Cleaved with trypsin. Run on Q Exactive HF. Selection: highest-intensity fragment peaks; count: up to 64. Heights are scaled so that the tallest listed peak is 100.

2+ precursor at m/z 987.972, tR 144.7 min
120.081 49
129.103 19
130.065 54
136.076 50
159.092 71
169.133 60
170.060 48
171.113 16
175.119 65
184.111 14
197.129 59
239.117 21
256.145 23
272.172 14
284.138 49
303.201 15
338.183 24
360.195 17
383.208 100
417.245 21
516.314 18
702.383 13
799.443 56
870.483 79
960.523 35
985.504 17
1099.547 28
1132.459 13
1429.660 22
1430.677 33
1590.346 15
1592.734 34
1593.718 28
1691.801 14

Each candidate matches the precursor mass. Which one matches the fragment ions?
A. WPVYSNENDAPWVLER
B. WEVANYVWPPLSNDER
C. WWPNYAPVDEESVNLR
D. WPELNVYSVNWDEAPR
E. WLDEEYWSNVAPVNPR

A, namely WPVYSNENDAPWVLER. Series b and y, matched ions: 13 for A, 1 for B, 1 for C, 4 for D and 2 for E.

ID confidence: 99%
Peak annotations: 175.12 [y1 +R], 417.25 [y3 +LE], 516.31 [y4 +V], 702.38 [y5 +W], 799.44 [y6 +P], 870.48 [y7 +A], 985.50 [y8 +D], 1099.55 [y9 +N], 1429.66 [y12 +SNE], 1592.73 [y13 +Y], 1691.80 [y14 +V], 284.14 [b2 +WP], 383.21 [b3 +V], 256.15 [a2], 169.13 [internal-PV-28], 197.13 [internal-PV], 136.08 [Imm-Y], 159.09 [Imm-W]